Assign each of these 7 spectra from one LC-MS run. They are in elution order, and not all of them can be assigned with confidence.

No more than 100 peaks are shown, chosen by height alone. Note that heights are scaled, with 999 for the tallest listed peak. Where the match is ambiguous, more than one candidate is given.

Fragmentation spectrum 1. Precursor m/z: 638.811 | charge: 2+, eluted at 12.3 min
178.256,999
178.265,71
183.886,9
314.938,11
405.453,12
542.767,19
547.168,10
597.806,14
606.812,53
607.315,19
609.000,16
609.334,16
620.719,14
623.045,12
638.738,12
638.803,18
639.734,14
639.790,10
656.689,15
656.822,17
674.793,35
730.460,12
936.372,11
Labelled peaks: none made
Top hit: none found

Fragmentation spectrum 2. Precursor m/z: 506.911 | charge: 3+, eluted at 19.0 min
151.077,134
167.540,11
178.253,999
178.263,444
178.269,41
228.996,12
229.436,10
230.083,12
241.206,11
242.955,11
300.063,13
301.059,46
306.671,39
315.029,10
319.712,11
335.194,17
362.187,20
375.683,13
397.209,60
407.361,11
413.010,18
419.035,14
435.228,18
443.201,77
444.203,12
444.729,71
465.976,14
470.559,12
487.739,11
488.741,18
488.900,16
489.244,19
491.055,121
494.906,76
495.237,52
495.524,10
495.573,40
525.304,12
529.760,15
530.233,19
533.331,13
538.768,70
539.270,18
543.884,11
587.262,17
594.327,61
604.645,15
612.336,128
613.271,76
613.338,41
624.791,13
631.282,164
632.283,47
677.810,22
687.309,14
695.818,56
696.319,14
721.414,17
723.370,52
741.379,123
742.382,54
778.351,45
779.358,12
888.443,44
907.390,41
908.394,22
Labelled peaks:
y3 +SYK 397.209
y4 +K 525.304
y5 +S 612.336
y5^2 306.671
y6 +E 741.379
y7 +F 888.443
y7^2 444.729
y9^2 +ST 538.768
y11^2 +GD 624.791
b4 443.201
b5 +S 530.233
b6 +T 631.282
b7 +F 778.351
b8 +E 907.390
y5-H2O 594.327
y6-H2O 723.370
y6-H2O^2 362.187
y9-H2O^2 529.760
b6-H2O 613.271
b12-H2O^2 677.810
b4 M+1 444.203
y9^2 M+1 539.270
y5 M+1 613.338
b6 M+1 632.283
y6 M+1 742.382
b7 M+1 779.358
b8 M+1 908.394
Top hit: NRGDSTFESKSYK - secure
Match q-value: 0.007
Residues whose order the peaks leave open: N1-R2, G3-D4, S11-K13

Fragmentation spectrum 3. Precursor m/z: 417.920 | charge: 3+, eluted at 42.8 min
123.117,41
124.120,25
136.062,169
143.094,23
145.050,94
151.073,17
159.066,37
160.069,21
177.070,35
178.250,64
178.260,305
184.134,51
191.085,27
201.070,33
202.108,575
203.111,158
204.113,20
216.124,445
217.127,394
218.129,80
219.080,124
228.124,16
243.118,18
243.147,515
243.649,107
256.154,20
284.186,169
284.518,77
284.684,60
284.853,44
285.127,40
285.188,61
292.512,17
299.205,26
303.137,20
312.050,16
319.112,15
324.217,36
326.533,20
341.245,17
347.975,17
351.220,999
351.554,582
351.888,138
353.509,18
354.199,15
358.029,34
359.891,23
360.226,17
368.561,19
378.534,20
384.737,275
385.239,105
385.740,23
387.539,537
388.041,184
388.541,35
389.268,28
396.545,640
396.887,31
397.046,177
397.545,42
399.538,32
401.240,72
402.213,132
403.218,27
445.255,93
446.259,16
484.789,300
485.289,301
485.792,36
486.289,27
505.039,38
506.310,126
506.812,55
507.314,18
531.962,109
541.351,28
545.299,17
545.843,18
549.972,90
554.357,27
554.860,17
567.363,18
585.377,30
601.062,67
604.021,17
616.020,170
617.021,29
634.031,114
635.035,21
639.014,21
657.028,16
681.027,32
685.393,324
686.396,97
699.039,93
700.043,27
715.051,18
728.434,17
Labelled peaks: none made
Top hit: unassigned

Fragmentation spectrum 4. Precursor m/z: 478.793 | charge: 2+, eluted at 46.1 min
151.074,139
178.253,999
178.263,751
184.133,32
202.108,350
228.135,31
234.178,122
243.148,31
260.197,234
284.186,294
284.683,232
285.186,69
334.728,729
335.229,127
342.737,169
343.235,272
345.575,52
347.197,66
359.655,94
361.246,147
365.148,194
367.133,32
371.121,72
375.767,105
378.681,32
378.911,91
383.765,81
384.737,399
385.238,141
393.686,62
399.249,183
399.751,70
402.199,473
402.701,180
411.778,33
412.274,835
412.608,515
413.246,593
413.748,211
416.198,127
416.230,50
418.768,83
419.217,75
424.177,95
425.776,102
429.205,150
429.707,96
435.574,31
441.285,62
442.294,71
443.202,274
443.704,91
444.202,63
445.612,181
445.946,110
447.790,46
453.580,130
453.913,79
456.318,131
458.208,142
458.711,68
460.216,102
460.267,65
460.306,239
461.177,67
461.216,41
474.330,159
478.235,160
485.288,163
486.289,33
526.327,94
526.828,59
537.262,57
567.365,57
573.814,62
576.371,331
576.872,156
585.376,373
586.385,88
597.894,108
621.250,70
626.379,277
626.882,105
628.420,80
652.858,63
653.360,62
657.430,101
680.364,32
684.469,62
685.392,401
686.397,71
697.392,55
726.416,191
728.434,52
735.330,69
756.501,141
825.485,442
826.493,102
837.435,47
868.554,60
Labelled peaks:
y6 657.430
y7 +V 756.501
b7 726.416
b8 +V 825.485
b8^2 413.246
b8^2 M+1 413.748
b8 M+1 826.493
Top hit: AEVAKNLVL - favoured

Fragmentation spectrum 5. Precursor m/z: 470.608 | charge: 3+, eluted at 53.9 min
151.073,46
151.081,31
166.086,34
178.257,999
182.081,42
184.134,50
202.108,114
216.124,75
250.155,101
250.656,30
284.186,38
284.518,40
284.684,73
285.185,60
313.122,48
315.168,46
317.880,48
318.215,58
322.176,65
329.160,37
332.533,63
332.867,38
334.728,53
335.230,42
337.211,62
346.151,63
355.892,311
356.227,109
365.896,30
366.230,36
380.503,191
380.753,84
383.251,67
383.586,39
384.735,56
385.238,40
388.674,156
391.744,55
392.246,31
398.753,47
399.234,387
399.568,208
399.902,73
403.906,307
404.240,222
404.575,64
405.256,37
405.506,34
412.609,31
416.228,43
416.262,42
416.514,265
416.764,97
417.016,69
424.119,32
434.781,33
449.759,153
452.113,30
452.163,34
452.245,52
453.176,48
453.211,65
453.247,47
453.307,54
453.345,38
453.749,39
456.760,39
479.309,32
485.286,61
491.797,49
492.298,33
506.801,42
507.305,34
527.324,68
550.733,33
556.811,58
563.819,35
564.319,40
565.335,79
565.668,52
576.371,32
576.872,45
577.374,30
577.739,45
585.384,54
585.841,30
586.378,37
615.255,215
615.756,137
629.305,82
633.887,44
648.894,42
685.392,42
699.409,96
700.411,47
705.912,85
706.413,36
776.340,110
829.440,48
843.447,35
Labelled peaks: none made
Top hit: not identified

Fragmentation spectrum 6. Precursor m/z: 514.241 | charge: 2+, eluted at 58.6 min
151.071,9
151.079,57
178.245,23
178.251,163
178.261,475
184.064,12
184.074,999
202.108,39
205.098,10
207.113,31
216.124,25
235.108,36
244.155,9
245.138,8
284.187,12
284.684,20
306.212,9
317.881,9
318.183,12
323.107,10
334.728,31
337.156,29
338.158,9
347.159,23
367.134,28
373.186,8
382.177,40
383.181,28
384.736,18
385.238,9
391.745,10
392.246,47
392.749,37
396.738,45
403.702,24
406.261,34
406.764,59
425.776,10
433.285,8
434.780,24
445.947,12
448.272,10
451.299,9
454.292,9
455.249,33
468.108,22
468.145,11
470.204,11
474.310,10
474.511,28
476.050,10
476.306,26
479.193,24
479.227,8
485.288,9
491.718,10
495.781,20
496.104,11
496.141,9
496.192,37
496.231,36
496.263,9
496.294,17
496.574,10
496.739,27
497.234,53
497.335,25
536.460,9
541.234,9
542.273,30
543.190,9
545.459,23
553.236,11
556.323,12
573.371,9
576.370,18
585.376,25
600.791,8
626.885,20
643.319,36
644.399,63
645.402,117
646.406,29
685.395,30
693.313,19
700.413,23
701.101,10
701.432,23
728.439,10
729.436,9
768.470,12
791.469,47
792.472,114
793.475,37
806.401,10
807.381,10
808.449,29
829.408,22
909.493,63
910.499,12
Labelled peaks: none made
Top hit: unidentified

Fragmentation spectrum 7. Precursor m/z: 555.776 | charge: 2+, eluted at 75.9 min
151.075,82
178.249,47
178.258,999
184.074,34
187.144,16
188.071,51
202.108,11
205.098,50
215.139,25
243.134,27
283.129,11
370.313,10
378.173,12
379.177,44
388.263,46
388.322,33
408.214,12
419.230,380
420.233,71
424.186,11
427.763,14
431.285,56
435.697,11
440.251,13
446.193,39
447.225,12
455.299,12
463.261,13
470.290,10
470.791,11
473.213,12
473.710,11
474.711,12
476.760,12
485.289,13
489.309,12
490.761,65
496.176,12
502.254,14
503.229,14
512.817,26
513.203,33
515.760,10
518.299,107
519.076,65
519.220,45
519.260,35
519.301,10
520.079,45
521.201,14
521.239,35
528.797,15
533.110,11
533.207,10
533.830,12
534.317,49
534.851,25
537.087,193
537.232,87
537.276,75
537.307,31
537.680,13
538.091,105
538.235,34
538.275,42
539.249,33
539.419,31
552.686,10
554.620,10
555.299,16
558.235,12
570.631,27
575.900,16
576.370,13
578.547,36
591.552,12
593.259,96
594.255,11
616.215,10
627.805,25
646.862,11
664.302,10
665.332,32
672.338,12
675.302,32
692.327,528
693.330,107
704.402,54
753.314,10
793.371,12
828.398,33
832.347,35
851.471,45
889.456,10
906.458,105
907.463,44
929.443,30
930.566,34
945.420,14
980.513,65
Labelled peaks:
y1 +W 205.098
y3 +TL 419.230
y4 +V 518.299
b5 593.259
b6 +V 692.327
b7 +T 793.371
b8 +L 906.458
b6-NH3 675.302
y3 M+1 420.233
b6 M+1 693.330
b8 M+1 907.463
Top hit: YSNEVVTLW - favoured
Probable second peptide in the scan: FIGEFAYTY [z=2] - y2 283.129, y3 446.193, b4 447.225, y5 664.302, b6 665.332, b7 828.398, b8 929.443

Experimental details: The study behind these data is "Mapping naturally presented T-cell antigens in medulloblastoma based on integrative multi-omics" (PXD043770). Material from Homo sapiens was analysed. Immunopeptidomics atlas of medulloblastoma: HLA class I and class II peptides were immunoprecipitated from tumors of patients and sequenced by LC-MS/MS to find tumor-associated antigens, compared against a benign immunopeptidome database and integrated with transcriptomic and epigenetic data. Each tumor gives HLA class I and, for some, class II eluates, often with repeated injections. Recorded for this sample: material: brain tumor tissue; clinical group: medulloblastoma; extract: HLA class I immunoprecipitation (W6/32). The workflow contained no protease digestion step. Which instrument and fragmentation? Orbitrap Fusion Lumos and CID.